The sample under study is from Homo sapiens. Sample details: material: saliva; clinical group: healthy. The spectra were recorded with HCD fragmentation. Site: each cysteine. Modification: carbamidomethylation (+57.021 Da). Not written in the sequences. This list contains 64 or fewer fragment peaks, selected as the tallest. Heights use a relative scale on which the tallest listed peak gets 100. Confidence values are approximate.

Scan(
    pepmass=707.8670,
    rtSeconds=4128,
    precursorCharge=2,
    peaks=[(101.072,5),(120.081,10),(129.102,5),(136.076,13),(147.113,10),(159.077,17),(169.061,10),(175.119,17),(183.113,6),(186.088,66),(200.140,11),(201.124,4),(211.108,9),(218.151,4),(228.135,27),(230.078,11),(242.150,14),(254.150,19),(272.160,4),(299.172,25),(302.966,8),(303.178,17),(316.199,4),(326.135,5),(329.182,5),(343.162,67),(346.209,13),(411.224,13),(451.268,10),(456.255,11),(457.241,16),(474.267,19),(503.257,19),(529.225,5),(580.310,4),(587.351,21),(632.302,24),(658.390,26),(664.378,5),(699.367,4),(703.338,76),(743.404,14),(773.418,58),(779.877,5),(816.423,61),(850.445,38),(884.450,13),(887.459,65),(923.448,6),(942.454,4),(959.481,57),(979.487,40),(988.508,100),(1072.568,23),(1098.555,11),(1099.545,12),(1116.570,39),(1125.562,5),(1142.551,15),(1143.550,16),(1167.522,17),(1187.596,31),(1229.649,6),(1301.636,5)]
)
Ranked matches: {"ANLQTAIAEAEQR": "99%"}
PTMs: none
Formula: C58H99N19O22
Calculated monoisotopic mass: 1413.7212 Da
Intensity explained: 48%
From protein: Keratin, type II cytoskeletal 2 oral (KRT76, Q01546)
Species: Homo sapiens
Neutral mass: 1413.719 Da
Residues the ladder does not order: A1-N2, A10-E11
Peaks accounted for:
* 988.508 = y9
* 703.338 = y6
* 186.088 = b2
* 887.459 = y8
* 816.423 = y7
* 1116.570 = y10
* 228.135 = internal NL
* 299.172 = b3
* 632.302 = y5
* 503.257 = y4
* 175.119 = y1
* 303.178 = y2
* 457.241 = internal NLQT
* 242.150 = internal LQ
* 1099.545 = y10-NH3
* 200.140 = internal NL-CO
* 1098.555 = y10-H2O
* 169.061 = b2-NH3
* 1229.649 = y11
* 101.072 = imm Q